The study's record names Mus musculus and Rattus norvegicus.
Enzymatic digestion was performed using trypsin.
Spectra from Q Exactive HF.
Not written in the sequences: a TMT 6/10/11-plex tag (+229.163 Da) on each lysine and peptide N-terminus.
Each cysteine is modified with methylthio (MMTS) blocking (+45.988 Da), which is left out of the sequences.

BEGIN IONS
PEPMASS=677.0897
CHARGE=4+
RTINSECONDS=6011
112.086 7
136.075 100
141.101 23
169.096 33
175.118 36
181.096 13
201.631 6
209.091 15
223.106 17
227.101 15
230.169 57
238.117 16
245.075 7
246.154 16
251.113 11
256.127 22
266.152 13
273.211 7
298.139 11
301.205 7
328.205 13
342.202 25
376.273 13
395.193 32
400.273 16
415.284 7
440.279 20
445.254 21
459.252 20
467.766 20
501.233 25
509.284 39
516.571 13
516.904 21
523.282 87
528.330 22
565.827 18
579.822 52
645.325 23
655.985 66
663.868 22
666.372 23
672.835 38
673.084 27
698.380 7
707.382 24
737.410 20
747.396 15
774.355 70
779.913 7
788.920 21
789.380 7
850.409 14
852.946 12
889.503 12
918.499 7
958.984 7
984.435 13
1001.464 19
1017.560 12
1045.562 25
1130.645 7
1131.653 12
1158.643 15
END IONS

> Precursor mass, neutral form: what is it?
It comes to 2704.330 Da, via (m/z − 1.00728) × 4.

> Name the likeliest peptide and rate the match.
  ARPEAYQIPASYQPDEEERAR | very strong

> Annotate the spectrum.
175.118 = y1; 246.154 = y2; 201.631 = y3^2; 266.152 = y4^2; 789.380 = y6; 395.193 = y6^2; 1001.464 = y8; 501.233 = y8^2; 774.355 = y13^2; 516.571 = y13^3; 301.205 = b1; 342.202 = b4^2; 459.252 = b6^2; 1045.562 = b7; 523.282 = b7^2; 1158.643 = b8; 579.822 = b8^2; 663.868 = b10^2; 707.382 = b11^2; 788.920 = b12^2; 852.946 = b13^2; 958.984 = b15^2; 984.435 = y8-NH3; 440.279 = b2-NH3; 666.372 = b4-NH3; 737.410 = b5-NH3; 698.380 = b11-H2O^2; 779.913 = b12-H2O^2; 273.211 = a1; 1017.560 = a7; 1130.645 = a8; 672.835 = precursor-NH3^4; 141.101 = internal PA-CO; 169.096 = internal PA; 209.091 = internal PE-H2O; 227.101 = internal PE; 238.117 = internal PAS-H2O; 245.075 = internal DE; 256.127 = internal PAS; 298.139 = internal PEA; 112.086 = imm. R-NH3; 136.075 = imm. Y; 230.169 = cleaved tag; 516.904 = y13^3 isotope; 673.084 = precursor-NH3^4 isotope

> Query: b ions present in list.
b1, b4, b6, b7, b8, b10, b11, b12, b13 and b15.